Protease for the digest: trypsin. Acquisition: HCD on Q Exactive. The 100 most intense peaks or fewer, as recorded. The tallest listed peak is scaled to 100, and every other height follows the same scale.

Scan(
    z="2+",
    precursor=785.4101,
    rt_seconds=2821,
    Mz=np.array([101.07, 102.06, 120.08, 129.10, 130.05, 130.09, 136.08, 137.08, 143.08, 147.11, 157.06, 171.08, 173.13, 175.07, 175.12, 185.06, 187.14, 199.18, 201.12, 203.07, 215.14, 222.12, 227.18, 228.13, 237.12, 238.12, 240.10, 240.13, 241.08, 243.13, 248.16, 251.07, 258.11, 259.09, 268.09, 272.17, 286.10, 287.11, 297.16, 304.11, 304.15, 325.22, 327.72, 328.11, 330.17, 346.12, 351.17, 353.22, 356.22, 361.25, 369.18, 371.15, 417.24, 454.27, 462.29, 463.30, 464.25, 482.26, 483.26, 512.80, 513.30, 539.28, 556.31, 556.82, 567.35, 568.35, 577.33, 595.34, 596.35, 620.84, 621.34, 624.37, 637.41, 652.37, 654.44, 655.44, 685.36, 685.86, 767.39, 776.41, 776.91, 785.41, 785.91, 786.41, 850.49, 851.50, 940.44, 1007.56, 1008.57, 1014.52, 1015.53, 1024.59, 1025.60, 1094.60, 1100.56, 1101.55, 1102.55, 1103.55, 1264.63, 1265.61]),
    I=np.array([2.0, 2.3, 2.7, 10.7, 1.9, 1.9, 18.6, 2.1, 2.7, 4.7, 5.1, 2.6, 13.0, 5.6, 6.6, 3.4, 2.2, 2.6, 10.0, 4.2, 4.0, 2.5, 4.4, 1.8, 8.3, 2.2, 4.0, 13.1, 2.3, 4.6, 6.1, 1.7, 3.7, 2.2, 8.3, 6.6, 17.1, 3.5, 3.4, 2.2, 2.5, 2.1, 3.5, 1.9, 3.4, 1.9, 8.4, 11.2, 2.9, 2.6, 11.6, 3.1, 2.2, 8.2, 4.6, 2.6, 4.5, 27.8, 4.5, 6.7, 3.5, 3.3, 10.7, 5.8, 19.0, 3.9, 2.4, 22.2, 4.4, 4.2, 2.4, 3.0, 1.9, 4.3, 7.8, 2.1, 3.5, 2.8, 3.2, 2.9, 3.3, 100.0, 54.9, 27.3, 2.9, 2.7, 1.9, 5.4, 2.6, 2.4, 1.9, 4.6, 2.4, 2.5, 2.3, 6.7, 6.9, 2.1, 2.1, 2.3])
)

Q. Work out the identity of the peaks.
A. 102.06 E immonium, 173.13 a2, 175.12 y1, 201.12 b2, 272.17 y2, 328.11 int EES-H2O, 330.17 b3, 346.12 int EES, 371.15 int PSAD, 512.80 y9^2+, 513.30 y9^2+ iso1, 556.31 y10^2+, 556.82 y10^2+ iso1, 620.84 y11^2+, 621.34 y11^2+ iso1, 637.41 y5-NH3, 654.44 y5, 655.44 y5 iso1, 685.36 y12^2+, 685.86 y12^2+ iso1, 776.41 precursor-H2O^2+, 776.91 precursor-NH3^2+, 785.41 precursor^2+, 785.91 precursor^2+ iso1, 1007.56 y9-NH3, 1008.57 y9-NH3 iso1, 1024.59 y9, 1025.60 y9 iso1, 1094.60 y10-NH3

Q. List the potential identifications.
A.
1. SLEESPSADLLRPR | 90%

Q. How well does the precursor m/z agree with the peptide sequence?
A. The computed m/z is 785.4152; the error is therefore -6.5 ppm.

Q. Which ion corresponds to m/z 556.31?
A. Peak m/z 556.31 -> y10^2+: the last 10 residues (SPSADLLRPR), charge 2+.